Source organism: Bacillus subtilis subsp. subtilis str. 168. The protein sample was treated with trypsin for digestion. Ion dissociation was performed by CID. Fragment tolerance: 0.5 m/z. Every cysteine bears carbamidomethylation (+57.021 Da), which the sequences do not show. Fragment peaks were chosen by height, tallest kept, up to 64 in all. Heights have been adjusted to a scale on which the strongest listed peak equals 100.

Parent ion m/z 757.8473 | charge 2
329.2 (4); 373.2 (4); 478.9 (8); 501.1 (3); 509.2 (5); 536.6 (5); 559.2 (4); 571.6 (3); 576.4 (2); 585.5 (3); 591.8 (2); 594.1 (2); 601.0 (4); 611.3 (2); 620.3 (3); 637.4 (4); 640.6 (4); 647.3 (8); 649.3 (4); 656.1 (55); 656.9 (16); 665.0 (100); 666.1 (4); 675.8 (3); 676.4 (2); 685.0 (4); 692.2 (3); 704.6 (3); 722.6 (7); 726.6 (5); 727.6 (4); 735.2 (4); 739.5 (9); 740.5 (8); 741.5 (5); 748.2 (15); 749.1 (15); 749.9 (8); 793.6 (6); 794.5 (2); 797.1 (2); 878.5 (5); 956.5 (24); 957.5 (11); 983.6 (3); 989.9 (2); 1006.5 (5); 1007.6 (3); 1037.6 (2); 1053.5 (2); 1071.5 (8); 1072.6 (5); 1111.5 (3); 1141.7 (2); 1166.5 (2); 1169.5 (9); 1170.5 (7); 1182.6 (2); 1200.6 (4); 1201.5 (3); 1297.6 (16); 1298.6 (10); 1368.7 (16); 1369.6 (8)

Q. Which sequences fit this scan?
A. ADQEDYRQYQAK
Confidence: 99%

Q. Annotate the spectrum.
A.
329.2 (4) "y3-NH3"; 373.2 (4) "n/a"; 478.9 (8) "y7²⁺"; 501.1 (3) "n/a"; 509.2 (5) "y4"; 536.6 (5) "n/a"; 559.2 (4) "b5"; 571.6 (3) "n/a"; 576.4 (2) "n/a"; 585.5 (3) "n/a"; 591.8 (2) "n/a"; 594.1 (2) "n/a"; 601.0 (4) "n/a"; 611.3 (2) "n/a"; 620.3 (3) "y5-NH3"; 637.4 (4) "y5"; 640.6 (4) "n/a"; 647.3 (8) "n/a"; 649.3 (4) "n/a"; 656.1 (55) "y10-H2O²⁺"; 656.9 (16) "n/a"; 665.0 (100) "y10²⁺"; 666.1 (4) "n/a"; 675.8 (3) "n/a"; 676.4 (2) "n/a"; 685.0 (4) "n/a"; 692.2 (3) "n/a"; 704.6 (3) "n/a"; 722.6 (7) "n/a"; 726.6 (5) "n/a"; 727.6 (4) "n/a"; 735.2 (4) "n/a"; 739.5 (9) "n/a"; 740.5 (8) "n/a"; 741.5 (5) "n/a"; 748.2 (15) "n/a"; 749.1 (15) "n/a"; 749.9 (8) "n/a"; 793.6 (6) "y6"; 794.5 (2) "y6 isotope"; 797.1 (2) "n/a"; 878.5 (5) "b7"; 956.5 (24) "y7"; 957.5 (11) "y7 isotope"; 983.6 (3) "n/a"; 989.9 (2) "n/a"; 1006.5 (5) "b8"; 1007.6 (3) "b8 isotope"; 1037.6 (2) "n/a"; 1053.5 (2) "y8-H2O"; 1071.5 (8) "y8"; 1072.6 (5) "y8 isotope"; 1111.5 (3) "n/a"; 1141.7 (2) "n/a"; 1166.5 (2) "n/a"; 1169.5 (9) "b9"; 1170.5 (7) "b9 isotope"; 1182.6 (2) "y9-H2O"; 1200.6 (4) "y9"; 1201.5 (3) "y9 isotope"; 1297.6 (16) "b10"; 1298.6 (10) "b10 isotope"; 1368.7 (16) "b11"; 1369.6 (8) "b11 isotope"